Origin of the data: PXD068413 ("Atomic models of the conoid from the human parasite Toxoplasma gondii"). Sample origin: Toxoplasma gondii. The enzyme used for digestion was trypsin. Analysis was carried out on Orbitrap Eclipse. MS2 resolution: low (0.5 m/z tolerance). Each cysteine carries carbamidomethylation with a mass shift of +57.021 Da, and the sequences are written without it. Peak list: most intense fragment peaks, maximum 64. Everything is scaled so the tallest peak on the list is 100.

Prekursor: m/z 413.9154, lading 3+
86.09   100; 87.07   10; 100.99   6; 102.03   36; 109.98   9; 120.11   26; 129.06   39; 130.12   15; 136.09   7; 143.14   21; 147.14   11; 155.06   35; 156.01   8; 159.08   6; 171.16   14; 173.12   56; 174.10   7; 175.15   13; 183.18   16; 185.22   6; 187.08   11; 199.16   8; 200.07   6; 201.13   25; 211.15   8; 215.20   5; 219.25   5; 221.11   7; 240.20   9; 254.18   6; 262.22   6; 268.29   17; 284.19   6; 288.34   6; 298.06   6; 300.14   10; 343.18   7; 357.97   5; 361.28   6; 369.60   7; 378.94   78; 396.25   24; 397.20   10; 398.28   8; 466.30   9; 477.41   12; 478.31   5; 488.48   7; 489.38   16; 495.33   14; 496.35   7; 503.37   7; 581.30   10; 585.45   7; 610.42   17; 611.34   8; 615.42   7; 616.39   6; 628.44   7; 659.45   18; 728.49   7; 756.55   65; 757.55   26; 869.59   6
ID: AEGIIPGIKVDK (0.98)
Formula: C56H98N14O17
Error: +0.8 ppm
Protein: Fructose-bisphosphate aldolase 1 (ald-1, Q8I8I2)
Organism: Toxoplasma gondii
Order taken from the database: A1-E2, G3-I4, G7-I8
What each peak is: imm. L/I at 86.09, y(7)^2+ at 378.94, y(7) at 756.55, a(2) at 173.12, y(1)-H2O at 129.06, y(7) isotope at 757.55, b(2) at 201.13, y(6) at 659.45, y(4) at 489.38, b(2)-H2O at 183.18, y(1) at 147.14, b(6) at 581.30, b(5)-H2O at 466.30, b(3)-H2O at 240.20, y(3) at 361.28, y(2) at 262.22, y(8) at 869.59